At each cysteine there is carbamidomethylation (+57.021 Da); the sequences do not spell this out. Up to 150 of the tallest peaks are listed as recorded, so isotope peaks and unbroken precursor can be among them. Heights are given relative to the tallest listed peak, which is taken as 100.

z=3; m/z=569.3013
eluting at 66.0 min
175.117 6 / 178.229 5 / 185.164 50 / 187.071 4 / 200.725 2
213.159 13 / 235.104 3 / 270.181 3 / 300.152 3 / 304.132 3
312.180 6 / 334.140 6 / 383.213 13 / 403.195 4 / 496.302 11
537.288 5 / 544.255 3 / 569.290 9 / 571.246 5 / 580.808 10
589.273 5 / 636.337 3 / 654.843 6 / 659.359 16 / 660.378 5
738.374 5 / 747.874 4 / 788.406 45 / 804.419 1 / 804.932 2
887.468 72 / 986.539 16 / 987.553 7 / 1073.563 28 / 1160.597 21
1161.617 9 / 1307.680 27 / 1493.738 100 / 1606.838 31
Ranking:
1. VLGEFSSVVEYLAHR | 99%
PTMs: none
Chemical formula: C78H120N20O23
Cleavages seen: 14 of 14
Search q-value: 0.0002
Source protein: Transcription termination factor, mitochondrial (mTTF, Q9V3F3)
Protein positions: 291-305
Species: Drosophila melanogaster
Ions assigned:
1493.738  y13
887.468  y7
185.164  a2
788.406  y6
1606.838  y14
1073.563  y9
1307.680  y11
1160.597  y10
659.359  y5
986.539  y8
383.213  y3
213.159  b2
496.302  y4
580.808  y10^2+
312.180  y2
175.117  y1
334.140  internal GEF
738.374  y13-H2O^2+
537.288  y9^2+
187.071  internal GE
270.181  b3
300.152  internal LGE

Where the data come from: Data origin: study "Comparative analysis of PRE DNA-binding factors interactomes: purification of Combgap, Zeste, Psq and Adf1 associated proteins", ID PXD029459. Origin (species): Drosophila melanogaster. Sample conditions: strain: S2 cells; material: nuclear extract; extract: immunoprecipitation eluate. The proteins were cleaved with trypsin. Data were collected on Orbitrap Fusion Lumos.